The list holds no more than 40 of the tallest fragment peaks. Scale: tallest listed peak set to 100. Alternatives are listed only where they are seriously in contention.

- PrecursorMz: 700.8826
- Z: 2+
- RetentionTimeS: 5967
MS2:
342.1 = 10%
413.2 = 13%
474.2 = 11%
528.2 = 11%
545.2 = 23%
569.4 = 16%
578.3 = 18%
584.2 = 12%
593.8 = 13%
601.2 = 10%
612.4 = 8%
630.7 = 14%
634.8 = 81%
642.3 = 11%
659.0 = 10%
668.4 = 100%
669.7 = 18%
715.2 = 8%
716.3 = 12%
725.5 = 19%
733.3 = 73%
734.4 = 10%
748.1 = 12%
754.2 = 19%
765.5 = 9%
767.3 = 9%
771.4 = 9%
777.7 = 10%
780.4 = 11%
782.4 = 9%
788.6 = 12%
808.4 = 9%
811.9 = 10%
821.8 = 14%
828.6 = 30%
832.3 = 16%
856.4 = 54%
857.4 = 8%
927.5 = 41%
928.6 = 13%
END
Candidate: DVIKLVGMANNLN (confidence 0.99)
Chemical formula: C60H105N17O19S; Calculated mass: 1399.7493 Da; Matched intensity: 64%; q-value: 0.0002; Order not fixed by the main ion series: D1-V2, I3-L5, N10-L12
Fragment annotation: y3-H2O (342.1); y4 (474.2); y5-NH3 (528.2); y5 (545.2); b5 (569.4); y11++ (593.8); b12++ (634.8); b6 (668.4); y7-NH3 (716.3); b7 (725.5); y7 (733.3); y7 isotope (734.4); y8 (832.3); b8 (856.4); b8 isotope (857.4); b9 (927.5); b9 isotope (928.6)

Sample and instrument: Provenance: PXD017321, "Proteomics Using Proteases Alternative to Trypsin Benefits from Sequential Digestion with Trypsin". Biological source: Schizosaccharomyces pombe OY26. How were the spectra acquired? On LTQ Orbitrap Elite, using CID. Low-resolution MS/MS; allow 0.5 m/z on fragment masses.